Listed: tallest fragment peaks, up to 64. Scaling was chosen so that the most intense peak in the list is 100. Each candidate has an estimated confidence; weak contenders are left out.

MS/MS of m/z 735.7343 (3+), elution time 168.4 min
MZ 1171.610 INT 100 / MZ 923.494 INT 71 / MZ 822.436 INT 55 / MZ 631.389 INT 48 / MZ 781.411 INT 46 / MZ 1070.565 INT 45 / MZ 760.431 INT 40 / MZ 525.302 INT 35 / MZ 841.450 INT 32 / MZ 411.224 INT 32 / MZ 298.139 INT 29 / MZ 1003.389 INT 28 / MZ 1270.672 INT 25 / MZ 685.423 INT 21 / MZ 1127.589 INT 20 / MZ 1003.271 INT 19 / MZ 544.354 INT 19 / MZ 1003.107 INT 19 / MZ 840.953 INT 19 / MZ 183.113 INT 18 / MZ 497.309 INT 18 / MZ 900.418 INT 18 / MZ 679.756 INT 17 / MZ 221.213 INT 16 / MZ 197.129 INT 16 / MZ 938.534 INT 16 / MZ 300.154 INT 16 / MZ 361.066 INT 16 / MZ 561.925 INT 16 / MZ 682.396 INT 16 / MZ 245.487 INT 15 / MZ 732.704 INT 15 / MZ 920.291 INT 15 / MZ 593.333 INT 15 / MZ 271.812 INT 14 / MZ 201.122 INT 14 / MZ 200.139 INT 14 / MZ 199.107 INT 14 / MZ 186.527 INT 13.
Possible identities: {"TPVGGIPAELVTFYESGALKR": "99%"}
Formula: C101H161N25O30 | Calculated monoisotopic mass: 2204.1841 Da | Source protein: Uncharacterized protein (CT1219, Q8KD36) | Protein's organism: Chlorobaculum tepidum | Order not shown by the fragments: T1-P2, V3-I6, P7-E9, G17-R21
Peak assignments:
1171.610: y10
923.494: y8
822.436: b9
631.389: y6
1070.565: y9
760.431: y7
525.302: b6
841.450: y15 2+ iso1
411.224: internal IPAE
298.139: internal PAE
1270.672: y11
544.354: y5
840.953: y15 2+
183.113: internal VT-H2O
497.309: a6
197.129: internal PV
201.122: internal VT
200.139: y3-NH3 2+
199.107: b2

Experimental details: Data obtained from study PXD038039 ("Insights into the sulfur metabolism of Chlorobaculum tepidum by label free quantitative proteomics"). The sample analysed here came from Chlorobaculum tepidum TLS. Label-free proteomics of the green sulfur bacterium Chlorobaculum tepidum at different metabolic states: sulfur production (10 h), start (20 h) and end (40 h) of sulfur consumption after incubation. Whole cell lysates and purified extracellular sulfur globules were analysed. Recorded for this sample: material: whole cell lysate; time: 40 hours post incubation. Digested with trypsin. Fragmentation | HCD.